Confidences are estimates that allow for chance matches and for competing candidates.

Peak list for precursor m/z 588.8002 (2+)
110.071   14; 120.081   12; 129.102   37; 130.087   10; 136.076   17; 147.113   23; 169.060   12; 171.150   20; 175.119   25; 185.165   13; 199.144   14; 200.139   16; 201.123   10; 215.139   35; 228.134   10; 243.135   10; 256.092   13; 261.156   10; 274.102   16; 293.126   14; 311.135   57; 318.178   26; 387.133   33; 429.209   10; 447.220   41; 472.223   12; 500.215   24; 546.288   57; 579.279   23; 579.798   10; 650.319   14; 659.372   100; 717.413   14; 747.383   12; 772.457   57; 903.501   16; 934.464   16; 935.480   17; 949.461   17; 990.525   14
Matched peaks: 129.10 y1-18; 130.09 y1-17; 147.11 y1; 169.06 b2-18; 256.09 b3-18; 261.16 y2; 274.10 b3; 318.18 y3; 387.13 b4-18; 429.21 y4-18; 447.22 y4; 500.22 b5-18; 546.29 y5; 579.80 precursor-18(2+); 659.37 y6; 772.46 y7; 903.50 y8; 990.53 y9
Peptide matches:
  EGSMLLVEGNK [0.99]
PTMs: none; Elemental formula: C49H85N13O18S; Mass error: +0.2 ppm; Matched intensity: 57%; Cleavages seen: 9 of 10; Observed mass: 1175.586 Da

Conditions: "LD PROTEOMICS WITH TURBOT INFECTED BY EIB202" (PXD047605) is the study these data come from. Species sampled: Scophthalmus maximus. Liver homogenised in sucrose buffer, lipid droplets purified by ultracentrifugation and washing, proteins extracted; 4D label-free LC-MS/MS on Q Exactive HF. Sample conditions: material: liver lipid droplets; time: 48 hours post-injection; treatment: PBS injection (control). The protease here was trypsin. The spectra come from Q Exactive HF, and fragmentation was by HCD.